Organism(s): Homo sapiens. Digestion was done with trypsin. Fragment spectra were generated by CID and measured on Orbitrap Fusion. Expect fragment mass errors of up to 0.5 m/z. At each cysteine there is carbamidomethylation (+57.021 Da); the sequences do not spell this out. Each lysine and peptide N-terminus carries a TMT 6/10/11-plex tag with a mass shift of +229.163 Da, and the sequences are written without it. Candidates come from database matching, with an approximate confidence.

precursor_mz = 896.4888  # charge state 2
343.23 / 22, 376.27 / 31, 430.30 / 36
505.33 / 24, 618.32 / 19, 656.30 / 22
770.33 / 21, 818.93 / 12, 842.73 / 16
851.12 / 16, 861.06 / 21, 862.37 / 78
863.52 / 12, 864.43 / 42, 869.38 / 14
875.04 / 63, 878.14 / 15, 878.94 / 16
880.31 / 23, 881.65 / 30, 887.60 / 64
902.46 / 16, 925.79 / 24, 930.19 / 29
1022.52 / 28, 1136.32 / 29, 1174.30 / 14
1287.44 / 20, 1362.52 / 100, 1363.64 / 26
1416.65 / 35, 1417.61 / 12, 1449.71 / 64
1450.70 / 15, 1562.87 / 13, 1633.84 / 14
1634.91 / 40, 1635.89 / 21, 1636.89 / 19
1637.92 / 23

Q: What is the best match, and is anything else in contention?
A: LSPENCPFLEK
Conf.: 99%

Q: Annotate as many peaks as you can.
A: 343.23 [b1+], 376.27 [y1+], 430.30 [b2+], 505.33 [y2+], 618.32 [y3+], 656.30 [b4+], 770.33 [b5+], 862.37 [y5+], 863.52 [y5+ iso1], 887.60 [precursor-H2O++], 902.46 [a6+], 930.19 [b6+], 1022.52 [y6+], 1136.32 [y7+], 1174.30 [b8+], 1287.44 [b9+], 1362.52 [y9+], 1363.64 [y9+ iso1], 1416.65 [b10+], 1417.61 [b10+ iso1], 1449.71 [y10+], 1450.70 [y10+ iso1]

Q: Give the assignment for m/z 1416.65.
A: That peak, m/z 1416.65, is b10+: the first 10 residues (LSPENCPFLE), charge 1+.

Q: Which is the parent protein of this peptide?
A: Spatacsin (SPG11, Q96JI7), residues 1014 to 1024.

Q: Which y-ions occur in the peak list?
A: y1, y2, y3, y5, y6, y7, y9 and y10.

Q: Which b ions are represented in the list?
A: b1, b2, b4, b5, b6, b8, b9 and b10.